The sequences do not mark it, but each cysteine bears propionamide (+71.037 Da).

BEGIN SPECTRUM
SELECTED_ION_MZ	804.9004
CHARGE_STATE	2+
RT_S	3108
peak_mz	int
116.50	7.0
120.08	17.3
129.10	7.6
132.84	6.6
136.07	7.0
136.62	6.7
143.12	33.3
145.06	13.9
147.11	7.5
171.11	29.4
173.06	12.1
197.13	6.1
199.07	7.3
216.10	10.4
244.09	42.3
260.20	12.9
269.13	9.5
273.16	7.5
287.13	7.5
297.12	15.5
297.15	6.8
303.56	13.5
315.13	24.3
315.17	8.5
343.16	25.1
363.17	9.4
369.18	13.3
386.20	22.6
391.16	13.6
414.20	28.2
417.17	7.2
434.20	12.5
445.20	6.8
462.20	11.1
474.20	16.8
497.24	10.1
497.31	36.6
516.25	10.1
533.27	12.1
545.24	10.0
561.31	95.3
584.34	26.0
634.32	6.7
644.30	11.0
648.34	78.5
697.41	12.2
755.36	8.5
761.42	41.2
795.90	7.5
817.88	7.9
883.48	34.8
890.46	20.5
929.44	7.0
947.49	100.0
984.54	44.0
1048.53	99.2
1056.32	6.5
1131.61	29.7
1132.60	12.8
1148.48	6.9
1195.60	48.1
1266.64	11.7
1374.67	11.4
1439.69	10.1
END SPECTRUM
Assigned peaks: 147.11 is y(1) | 260.20 is y(2) | 561.31 is y(5) | 648.34 is y(6) | 761.42 is y(7) | 890.46 is y(8) | 947.49 is y(9) | 1048.53 is y(10) | 1195.60 is y(11) | 1266.64 is y(12) | 755.36 is y(15)^2+ | 171.11 is b(2) | 343.16 is b(4) | 414.20 is b(5) | 129.10 is y(1)-H2O | 497.31 is y(5)-CH4SO | 584.34 is y(6)-CH4SO | 984.54 is y(10)-CH4SO | 1131.61 is y(11)-CH4SO | 644.30 is b(7)-H2O | 143.12 is a(2) | 315.17 is a(4) | 386.20 is a(5) | 795.90 is precursor-H2O^2+ | 145.06 is int(N[Deamidated]G-CO) | 173.06 is int(N[Deamidated]G) | 244.09 is int(AN[Deamidated]G) | 315.13 is int(AN[Deamidated]GA) | 120.08 is imm. F
Suggested sequence: VAN[Deamidated]GAFTGEISPGM[Oxidation]IK (likely, 70%); else VAN[Deamidated]GAFTGEISP[Oxidation]GMIK (long shot, 30%)
Source protein: Triosephosphate isomerase (TPI1, Q5E956)
Location: 70-85
Protein's organism: Bos taurus
Observed mass: 1607.786 Da

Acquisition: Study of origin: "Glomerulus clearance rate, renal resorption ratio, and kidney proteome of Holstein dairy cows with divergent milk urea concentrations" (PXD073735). The specimen is from Bos taurus. Sample conditions: strain: German Holstein; material: kidney cortex and medulla; medium: total mixed ration, 15% crude protein. The enzyme used for digestion was trypsin. Which instrument? Q Exactive HF.